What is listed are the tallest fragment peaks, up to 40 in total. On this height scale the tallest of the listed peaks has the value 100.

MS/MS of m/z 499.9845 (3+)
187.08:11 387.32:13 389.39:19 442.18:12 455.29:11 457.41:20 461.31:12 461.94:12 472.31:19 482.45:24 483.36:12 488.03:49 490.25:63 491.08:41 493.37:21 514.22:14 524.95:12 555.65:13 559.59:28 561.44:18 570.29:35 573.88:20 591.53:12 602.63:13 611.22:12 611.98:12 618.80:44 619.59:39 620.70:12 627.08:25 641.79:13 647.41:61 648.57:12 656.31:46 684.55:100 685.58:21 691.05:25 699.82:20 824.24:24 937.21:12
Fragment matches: {"389.39": "y3", "490.25": "y4", "561.44": "y5", "656.31": "y12(2+)", "187.08": "b2", "555.65": "b11(2+)", "387.32": "b4 or y7(2+)", "472.31": "y4-H2O or a5", "611.98": "b12(2+) or y11-H2O(2+)"}
Interpretation: VSAELKPVIATLTR
Estimated confidence: 99%
Mods: none
Calculated mass: 1496.8926 Da
Backbone bonds with an ion: 4 of 13
Residues whose order the peaks leave open: V1-S2, A3-I9, L12-R14

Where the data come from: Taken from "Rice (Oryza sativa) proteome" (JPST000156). organism=Oryza sativa. Sample details: material: undifferentiated cultured cells; extract: tryptic digest; fraction: SCX fraction 5. The digesting enzyme was trypsin. MS used: LTQ Orbitrap. Low-resolution MS/MS; allow 0.5 m/z on fragment masses.